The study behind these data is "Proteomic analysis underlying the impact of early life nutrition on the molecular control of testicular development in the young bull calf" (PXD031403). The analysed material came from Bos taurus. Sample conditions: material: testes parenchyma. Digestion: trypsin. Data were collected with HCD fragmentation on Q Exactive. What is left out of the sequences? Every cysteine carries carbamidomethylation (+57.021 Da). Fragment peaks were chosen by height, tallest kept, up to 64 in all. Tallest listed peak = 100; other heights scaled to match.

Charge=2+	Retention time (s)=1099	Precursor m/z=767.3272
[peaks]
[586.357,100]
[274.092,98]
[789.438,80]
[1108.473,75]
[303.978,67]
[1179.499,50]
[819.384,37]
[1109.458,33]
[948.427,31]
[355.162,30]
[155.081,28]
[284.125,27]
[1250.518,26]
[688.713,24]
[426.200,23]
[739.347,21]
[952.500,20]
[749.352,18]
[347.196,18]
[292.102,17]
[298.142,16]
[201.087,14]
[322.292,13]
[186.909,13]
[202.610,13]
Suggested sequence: GPEAACEGSQAEAEK
Assignment confidence: 0.99
Modifications: only the fixed ones; Elemental formula: C60H96N18O27S; Monoisotopic mass: 1532.6413 Da; Intensity explained: 40%; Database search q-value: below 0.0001; Organism: Bos taurus; Stretches of unproven order: G1-P2, G8-E12, A13-K15
Fragment ions:
mz,ion
155.081,b(2)
284.125,b(3)
298.142,internal PEA
347.196,y(3)
355.162,b(4)
426.200,b(5)
819.384,y(8)
948.427,y(9)
1108.473,y(10)
1179.499,y(11)
1250.518,y(12)